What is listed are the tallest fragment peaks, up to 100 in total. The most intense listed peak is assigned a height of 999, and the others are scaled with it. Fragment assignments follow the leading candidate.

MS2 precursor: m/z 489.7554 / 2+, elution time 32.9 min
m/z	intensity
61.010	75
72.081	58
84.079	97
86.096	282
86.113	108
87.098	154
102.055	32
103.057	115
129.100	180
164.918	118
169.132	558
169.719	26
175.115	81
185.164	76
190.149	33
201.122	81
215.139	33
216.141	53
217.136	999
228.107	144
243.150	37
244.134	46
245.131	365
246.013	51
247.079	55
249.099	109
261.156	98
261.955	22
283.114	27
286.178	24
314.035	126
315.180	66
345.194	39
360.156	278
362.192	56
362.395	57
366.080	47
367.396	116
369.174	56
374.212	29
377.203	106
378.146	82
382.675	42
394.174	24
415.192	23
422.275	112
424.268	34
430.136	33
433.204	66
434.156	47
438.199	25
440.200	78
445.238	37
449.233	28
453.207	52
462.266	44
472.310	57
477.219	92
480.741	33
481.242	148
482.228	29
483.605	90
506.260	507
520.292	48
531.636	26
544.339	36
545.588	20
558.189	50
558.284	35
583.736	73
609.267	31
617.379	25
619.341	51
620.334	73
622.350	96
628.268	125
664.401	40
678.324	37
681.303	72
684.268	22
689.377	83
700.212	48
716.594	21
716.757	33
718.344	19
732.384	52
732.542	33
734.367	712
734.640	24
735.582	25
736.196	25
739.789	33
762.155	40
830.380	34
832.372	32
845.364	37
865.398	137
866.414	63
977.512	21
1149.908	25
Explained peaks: y2+ +NK 261.156, y4+ +ST 449.233, y5+ +G 506.260, y6+ +L 619.341, y7+ +D 734.367, y8+ +M 865.398, y8++ 433.204, b2+ +LM 245.131, b3+ +D 360.156, b7+ 718.344, b8+ +N 832.372, a2+ 217.136, p-H2O++ 480.741, p-NH3++ 481.242, Imm-K-NH3 84.079, Imm-L/I 86.096
Shortlist:
1) LMDLGSTNK (0.90)
PTMs: none | Chemical formula: C40H71N11O15S | Theoretical neutral mass: 977.4852 Da | Precursor mass error: +11.3 ppm | Matched intensity: 42% | Bond coverage: 7 of 8 | Neutral mass: 977.496 Da | Specificity: one end was not made by the enzyme

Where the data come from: Species of origin: Morus alba. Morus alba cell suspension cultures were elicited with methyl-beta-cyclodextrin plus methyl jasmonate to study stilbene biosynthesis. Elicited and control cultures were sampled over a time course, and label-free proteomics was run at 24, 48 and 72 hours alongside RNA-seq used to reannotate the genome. The sample: material: suspension culture cells; extract: total protein, phenol extraction, tryptic digest. Digestion: trypsin. Spectra from 6550 iFunnel Q-TOF LC/MS, fragmentation method CID.